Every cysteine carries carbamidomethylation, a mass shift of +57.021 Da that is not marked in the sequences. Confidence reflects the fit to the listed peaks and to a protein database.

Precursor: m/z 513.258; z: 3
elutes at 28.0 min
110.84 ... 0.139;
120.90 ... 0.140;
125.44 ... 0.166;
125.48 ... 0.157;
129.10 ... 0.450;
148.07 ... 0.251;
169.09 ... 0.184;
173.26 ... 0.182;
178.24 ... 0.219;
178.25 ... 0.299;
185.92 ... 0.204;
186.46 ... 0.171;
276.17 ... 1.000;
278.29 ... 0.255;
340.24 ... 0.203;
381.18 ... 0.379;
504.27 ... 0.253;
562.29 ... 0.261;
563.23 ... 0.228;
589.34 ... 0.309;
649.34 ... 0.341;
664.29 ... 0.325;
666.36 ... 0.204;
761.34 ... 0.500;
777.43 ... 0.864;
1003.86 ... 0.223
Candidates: {"RELYSKPTN(+0.98)GDTR": "very likely"}
Modifications: deamidation on N9 | Theoretical neutral mass: 1536.7532 Da | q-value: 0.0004 | From protein: Peptidase S9 prolyl oligopeptidase catalytic domain-containing protein (dpf-4, Q19086) | Location: 49-61 | Protein's organism: Caenorhabditis elegans | Precursor neutral mass: 1536.752 Da | Residues whose order the peaks leave open: R1-Y4, N9-D11, T12-R13
Fragment assignments:
276.17 → y2
563.23 → y5
664.29 → y6
761.34 → y7
381.18 → y7++
562.29 → b4
649.34 → b5
777.43 → b6

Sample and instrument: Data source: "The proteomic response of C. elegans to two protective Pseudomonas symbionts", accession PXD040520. The sample derives from Caenorhabditis elegans. Digest: trypsin. Instrument: Orbitrap Fusion Lumos (fragmentation by HCD).